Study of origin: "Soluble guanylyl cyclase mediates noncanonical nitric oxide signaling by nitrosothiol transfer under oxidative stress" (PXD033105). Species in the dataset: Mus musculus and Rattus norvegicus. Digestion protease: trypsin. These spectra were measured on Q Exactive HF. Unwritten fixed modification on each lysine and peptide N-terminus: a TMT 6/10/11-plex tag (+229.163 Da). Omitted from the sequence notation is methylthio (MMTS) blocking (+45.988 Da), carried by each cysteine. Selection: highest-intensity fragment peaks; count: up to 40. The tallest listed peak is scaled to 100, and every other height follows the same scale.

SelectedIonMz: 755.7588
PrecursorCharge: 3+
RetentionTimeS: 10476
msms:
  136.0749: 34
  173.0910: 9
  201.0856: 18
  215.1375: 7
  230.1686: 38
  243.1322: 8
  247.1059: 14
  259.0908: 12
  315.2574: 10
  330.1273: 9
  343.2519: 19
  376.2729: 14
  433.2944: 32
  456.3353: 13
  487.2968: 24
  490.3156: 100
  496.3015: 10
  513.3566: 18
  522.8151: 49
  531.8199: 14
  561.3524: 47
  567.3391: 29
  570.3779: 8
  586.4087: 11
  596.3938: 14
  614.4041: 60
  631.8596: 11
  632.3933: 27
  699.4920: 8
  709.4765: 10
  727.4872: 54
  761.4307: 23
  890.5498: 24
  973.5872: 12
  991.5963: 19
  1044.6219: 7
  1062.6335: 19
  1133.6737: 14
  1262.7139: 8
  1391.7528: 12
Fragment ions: y1 +K (376.2729), y2 +G (433.2944), y3 +G (490.3156), y4 +A (561.3524), y5 +A (632.3933), y6 +E (761.4307), b1 +L (343.2519), b2 +L (456.3353), b3 +G (513.3566), b4 +T (614.4041), b5 +I (727.4872), b6 +Y (890.5498), b7 +T (991.5963), b8 +A (1062.6335), b9 +A (1133.6737), b10 +E (1262.7139), b11 +E (1391.7528), b4-18 (596.3938), b5-18 (709.4765), b7-18 (973.5872), b8-18 (1044.6219), a1 (315.2574), a4 (586.4087), a5 (699.4920), internal TA (173.0910), internal AE (201.0856), internal TI (215.1375), internal EI (243.1322), internal EE (259.0908), internal AEE (330.1273), Imm-Y (136.0749), cleaved tag (230.1686)
Sequences that fit:
- LLGTIYTAAEEIEAAGGK [near certain, 99%]
Modifications: only the fixed ones
Monoisotopic mass: 2264.2670 Da
Precursor mass error: -5.5 ppm
Explained intensity: 82%
Bond coverage: 17 of 17
Protein match: Hydroxysteroid dehydrogenase-like protein 2 (Hsdl2, Q4V8F9)
Position in protein: 50-67
Taxon: Rattus norvegicus
Residues the ladder does not order: none